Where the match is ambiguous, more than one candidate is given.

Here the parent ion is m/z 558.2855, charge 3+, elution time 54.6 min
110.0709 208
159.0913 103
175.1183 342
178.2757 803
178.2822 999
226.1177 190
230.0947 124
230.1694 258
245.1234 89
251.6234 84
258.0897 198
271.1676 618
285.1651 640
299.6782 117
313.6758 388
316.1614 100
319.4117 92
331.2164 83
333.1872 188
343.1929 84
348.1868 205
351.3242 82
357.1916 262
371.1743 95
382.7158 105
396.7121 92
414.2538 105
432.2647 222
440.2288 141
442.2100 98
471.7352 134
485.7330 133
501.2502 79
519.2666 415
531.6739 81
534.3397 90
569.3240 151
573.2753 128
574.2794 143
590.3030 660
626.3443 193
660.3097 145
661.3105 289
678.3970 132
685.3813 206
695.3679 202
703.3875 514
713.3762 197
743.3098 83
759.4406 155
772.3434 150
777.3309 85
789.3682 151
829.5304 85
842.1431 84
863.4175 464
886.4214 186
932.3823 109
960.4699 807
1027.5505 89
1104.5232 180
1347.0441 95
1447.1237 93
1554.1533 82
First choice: (tmt)-TTHGSPC(cam)LAWASR [99%]
PTMs: a TMT 6/10/11-plex tag on the N-terminus and carbamidomethylation on C7 | Calculated monoisotopic mass: 1671.8354 Da | Precursor mass error: -0.4 ppm | Cleavages seen: 11 of 12 | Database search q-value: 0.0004 | Peptide ends: one end was not made by the enzyme | Order not fixed by the main ion series: A11-S12
What each peak is:
  110.0709 imm. H
  159.0913 imm. W
  175.1183 y1
  230.0947 int. PC(cam)-CO
  230.1694 intact tag
  245.1234 y2-NH3
  251.6234 y4-NH3(2+)
  258.0897 int. PC(cam)
  285.1651 b3(2+)
  313.6758 b4(2+)
  316.1614 y3-NH3
  331.2164 b1
  333.1872 y3
  343.1929 y6-H2O(2+)
  348.1868 b5-H2O(2+)
  357.1916 b5(2+)
  371.1743 int. PC(cam)L
  396.7121 b6-H2O(2+)
  414.2538 b2-H2O
  432.2647 b2
  442.2100 int. PC(cam)LA
  471.7352 y8-H2O(2+)
  485.7330 b7(2+)
  501.2502 y4-H2O
  519.2666 y4
  569.3240 b3
  573.2753 y5-NH3
  590.3030 y5
  626.3443 b4
  685.3813 y6-H2O
  695.3679 b5-H2O
  703.3875 y6
  713.3762 b5
  863.4175 y7
  960.4699 y8
  1104.5232 y10

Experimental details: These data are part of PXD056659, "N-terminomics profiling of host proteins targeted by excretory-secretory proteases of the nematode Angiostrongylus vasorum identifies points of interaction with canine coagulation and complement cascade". Species in the dataset: Canis lupus familiaris and Angiostrongylus vasorum. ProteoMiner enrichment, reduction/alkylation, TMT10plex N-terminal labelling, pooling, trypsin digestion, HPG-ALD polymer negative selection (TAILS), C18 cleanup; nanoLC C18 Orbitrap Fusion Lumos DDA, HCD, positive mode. Recorded for this sample: material: serum; health: healthy; tmt channels: Angiostrongylus vasorum ESP-treated and PBS control, 5 dogs each; extract: post-polymer N-terminal peptides (TAILS). Cleaved with trypsin. Spectra were acquired by HCD fragmentation; the instrument was Orbitrap Fusion Lumos.